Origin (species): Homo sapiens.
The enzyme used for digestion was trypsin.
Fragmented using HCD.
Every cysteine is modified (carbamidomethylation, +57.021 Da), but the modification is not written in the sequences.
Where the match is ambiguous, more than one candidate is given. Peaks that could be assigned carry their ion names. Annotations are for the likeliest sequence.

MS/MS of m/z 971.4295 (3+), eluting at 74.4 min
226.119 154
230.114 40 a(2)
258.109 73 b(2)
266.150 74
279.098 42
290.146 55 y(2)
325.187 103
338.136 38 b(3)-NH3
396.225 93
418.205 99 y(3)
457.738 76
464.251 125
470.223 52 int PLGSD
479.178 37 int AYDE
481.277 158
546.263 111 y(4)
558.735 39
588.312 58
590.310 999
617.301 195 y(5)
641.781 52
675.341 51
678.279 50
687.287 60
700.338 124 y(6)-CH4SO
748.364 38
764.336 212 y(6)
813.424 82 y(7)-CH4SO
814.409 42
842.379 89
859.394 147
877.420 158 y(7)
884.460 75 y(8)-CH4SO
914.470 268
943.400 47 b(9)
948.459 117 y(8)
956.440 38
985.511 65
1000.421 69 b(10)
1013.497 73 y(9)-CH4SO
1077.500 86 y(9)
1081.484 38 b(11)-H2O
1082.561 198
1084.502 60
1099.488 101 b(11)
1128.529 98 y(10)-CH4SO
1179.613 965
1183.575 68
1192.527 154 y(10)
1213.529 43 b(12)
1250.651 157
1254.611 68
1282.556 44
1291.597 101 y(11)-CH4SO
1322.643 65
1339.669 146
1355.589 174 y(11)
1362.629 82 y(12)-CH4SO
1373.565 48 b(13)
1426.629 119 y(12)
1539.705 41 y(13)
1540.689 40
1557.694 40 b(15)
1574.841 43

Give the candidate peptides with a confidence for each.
{"QEPLGSDSEGVNCLAYDEAIM(ox)AQQDR": 0.99}

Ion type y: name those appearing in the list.
y2, y3, y4, y5, y6, y7, y8, y9, y10, y11, y12 and y13.

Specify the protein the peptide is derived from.
Ubiquitin thioesterase OTUB1 (OTUB1, Q96FW1), residues 11 to 36.